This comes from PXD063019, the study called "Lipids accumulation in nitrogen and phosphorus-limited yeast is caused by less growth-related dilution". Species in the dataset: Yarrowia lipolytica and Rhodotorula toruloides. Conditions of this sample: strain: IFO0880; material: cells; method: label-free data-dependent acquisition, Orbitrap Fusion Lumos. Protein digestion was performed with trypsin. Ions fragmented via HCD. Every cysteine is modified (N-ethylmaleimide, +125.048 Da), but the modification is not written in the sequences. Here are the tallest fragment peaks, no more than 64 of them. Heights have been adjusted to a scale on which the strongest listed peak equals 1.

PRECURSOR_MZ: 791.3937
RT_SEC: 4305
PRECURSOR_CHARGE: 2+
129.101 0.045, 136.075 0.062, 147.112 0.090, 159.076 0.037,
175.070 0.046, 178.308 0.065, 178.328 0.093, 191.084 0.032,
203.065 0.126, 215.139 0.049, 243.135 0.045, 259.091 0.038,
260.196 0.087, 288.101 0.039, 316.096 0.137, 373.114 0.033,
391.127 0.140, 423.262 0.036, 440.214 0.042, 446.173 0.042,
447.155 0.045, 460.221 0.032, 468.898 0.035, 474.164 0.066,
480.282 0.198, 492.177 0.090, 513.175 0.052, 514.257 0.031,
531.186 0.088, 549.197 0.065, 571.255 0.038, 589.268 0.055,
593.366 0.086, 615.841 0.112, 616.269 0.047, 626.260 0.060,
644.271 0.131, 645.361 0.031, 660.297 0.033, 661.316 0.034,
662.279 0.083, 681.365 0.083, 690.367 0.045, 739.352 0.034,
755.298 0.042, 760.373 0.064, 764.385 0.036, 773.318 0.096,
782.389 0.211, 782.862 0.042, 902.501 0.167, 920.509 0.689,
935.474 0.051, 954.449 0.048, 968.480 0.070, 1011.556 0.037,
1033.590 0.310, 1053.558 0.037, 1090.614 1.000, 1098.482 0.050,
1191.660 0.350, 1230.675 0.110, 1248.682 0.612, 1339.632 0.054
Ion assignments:
mz,ion
1090.61,y10
920.51,y8
1248.68,y12
1191.66,y11
1033.59,y9
782.39,precursor-H2O²⁺
480.28,y4
902.50,y8-H2O
391.13,b4
316.10,b3-H2O
644.27,b7-H2O
203.07,b2
615.84,y12-H2O²⁺
1230.68,y12-H2O
773.32,b8-H2O
147.11,y1
492.18,b5
531.19,b6-H2O
260.20,y2
593.37,y5
681.37,y13-H2O²⁺
662.28,b7
474.16,b5-H2O
549.20,b6
136.08,imm(Y)
215.14,TL internal
175.07,a2
129.10,y1-H2O
690.37,y13²⁺
243.14,LE internal
159.08,GT internal
423.26,y3
373.11,b4-H2O
645.36,PTLGYL internal
Assignment: DSMGTGLEPTLGYLK (99%)
Formula: C69H112N16O24S
Explained intensity: 80%
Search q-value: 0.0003